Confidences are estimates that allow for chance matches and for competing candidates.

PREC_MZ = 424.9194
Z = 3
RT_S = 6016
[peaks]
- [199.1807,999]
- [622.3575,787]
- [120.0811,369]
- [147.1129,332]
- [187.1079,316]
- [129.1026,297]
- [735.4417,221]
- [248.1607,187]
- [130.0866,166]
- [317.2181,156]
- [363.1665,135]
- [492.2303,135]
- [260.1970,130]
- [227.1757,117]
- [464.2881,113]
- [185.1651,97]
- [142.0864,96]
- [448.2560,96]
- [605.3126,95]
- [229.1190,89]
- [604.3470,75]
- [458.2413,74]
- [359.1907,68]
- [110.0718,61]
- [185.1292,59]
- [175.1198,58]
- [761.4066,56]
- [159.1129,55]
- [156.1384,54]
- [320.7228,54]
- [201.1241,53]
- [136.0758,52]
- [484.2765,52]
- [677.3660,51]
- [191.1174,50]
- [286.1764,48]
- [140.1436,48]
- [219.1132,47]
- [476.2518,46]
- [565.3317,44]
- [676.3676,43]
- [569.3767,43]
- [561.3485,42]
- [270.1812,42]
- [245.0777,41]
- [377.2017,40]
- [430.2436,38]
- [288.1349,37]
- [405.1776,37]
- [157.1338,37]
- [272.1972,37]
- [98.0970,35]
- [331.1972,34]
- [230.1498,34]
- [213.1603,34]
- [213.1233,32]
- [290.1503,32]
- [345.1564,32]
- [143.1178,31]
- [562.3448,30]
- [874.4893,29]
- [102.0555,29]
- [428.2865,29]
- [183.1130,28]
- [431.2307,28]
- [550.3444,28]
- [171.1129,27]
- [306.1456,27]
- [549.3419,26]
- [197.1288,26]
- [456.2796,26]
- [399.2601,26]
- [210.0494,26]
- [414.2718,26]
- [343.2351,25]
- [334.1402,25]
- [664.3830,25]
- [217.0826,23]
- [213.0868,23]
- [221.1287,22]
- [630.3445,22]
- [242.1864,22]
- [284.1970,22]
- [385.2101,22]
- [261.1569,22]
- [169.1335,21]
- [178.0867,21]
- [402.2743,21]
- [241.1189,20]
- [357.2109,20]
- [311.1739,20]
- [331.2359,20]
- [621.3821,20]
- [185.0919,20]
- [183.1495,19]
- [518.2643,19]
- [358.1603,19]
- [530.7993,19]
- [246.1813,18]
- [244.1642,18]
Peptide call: LVK[+58.0055]IGVLDETK
Estimated confidence: medium
Marked peaks: 147.1129 [y1], 248.1607 [y2], 377.2017 [y3], 492.2303 [y4], 605.3126 [y5], 761.4066 [y7], 874.4893 [y8], 530.7993 [y9^2], 213.1603 [b2], 399.2601 [b3], 129.1026 [y1-18], 130.0866 [y1-17], 230.1498 [y2-18], 359.1907 [y3-18], 185.1651 [a2], 102.0555 [Imm-E]

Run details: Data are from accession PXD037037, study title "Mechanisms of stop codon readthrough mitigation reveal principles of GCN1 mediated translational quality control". Species listed for the study: Caenorhabditis elegans and Homo sapiens. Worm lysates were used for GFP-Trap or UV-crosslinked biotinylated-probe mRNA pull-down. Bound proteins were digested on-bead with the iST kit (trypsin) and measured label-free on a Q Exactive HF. The proteins underwent trypsin digestion. Instrument: Q Exactive HF (fragmentation by HCD).